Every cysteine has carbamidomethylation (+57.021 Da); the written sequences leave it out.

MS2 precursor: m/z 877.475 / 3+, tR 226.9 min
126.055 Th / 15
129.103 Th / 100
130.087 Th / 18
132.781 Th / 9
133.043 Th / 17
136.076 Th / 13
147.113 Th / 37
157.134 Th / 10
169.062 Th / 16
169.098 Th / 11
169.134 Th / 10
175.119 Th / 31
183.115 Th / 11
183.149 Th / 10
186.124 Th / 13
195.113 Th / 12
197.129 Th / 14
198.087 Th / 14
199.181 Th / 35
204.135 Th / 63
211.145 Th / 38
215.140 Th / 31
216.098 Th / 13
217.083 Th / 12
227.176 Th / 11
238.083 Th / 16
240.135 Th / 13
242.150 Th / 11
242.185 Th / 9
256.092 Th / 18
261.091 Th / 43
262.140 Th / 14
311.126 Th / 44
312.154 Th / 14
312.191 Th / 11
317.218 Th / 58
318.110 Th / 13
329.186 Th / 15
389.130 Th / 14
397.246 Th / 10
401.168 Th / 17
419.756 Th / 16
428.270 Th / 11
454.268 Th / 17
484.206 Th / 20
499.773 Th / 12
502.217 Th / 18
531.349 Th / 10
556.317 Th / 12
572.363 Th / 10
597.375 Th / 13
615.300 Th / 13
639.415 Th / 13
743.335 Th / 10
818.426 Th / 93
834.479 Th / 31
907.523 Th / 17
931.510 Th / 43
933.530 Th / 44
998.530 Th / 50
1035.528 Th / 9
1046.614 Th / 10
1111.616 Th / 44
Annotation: y1 +K 147.113, y2 +G 204.135, y3 +L 317.218, y5 +TL 531.349, y8 +GDD 818.426, y9 +L 931.510, b2 +LP 211.145, b6 639.415, b9 +AQC 998.530, b10 +L 1111.616, y1-H2O 129.103, y1-NH3 130.087, y2-H2O 186.124, a2 183.149, internal GSA-H2O 198.087, internal GSA 216.098, internal PLT 312.191, internal MEG 318.110, internal GDDT 389.130, internal LGDD 401.168, Imm-C(cam) 133.043
ID: LPLTTLAQCLMEGSAILGDDTLLGK
Certainty: high, 90%
Explained intensity: 49%
Cleavages seen: 10 of 24
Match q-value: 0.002
Measured neutral mass: 2629.403 Da
Order not fixed by the main ion series: L1-P2, L3-L6, A7-C9, M11-I16, G18-D20, T21-L22

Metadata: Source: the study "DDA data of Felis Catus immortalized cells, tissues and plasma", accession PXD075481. The material is from Felis catus. Sample details: material: brain tissue; health: healthy. Proteins were cut into peptides with trypsin. Fragmentation: HCD; instrument: Q Exactive HF.